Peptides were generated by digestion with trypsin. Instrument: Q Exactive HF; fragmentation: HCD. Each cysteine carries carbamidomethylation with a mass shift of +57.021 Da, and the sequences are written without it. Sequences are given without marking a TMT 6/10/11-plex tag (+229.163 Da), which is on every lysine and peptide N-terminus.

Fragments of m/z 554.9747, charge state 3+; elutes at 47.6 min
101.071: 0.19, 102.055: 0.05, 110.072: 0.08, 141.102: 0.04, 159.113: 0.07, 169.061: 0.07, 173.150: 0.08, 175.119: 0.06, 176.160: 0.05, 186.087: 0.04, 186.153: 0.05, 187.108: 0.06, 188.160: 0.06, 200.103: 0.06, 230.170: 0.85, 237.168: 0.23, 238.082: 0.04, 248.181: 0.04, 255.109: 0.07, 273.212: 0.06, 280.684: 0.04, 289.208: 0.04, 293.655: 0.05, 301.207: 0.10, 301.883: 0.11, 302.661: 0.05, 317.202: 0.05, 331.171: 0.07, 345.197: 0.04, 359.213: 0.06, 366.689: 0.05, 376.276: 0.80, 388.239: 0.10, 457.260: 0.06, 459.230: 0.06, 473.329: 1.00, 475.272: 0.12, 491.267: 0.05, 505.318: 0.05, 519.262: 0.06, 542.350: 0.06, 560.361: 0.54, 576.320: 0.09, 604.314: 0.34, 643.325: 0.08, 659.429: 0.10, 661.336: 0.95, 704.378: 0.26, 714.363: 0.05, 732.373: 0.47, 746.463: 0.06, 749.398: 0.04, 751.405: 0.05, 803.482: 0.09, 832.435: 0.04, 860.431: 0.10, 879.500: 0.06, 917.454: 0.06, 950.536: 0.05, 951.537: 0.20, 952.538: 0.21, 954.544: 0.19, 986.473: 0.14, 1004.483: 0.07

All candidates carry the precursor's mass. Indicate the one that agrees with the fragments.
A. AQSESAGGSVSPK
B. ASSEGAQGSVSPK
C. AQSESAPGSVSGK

Answer: B (ASSEGAQGSVSPK). The counts of b and y ions that match are 13 for A, 17 for B and 3 for C.

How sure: 99%
Labelled peaks: Imm-Q at 101.071, Imm-E at 102.055, int. SV-28 at 159.113, int. QG at 186.087, int. SV at 187.108, int. AQ at 200.103, cleaved tag at 230.170, y2^2 at 237.168, a1 at 273.212, y3^2 at 280.684, b1 at 301.207, y1 at 376.276, b2 at 388.239, b3-18 at 457.260, y2 at 473.329, b3 at 475.272, y3-18 at 542.350, y3 at 560.361, a4 at 576.320, b4 at 604.314, b5-18 at 643.325, y4 at 659.429, b5 at 661.336, a6 at 704.378, b6-18 at 714.363, b6 at 732.373, y5 at 746.463, y6 at 803.482, a7 at 832.435, b7 at 860.431, b8 at 917.454, b9-18 at 986.473, b9 at 1004.483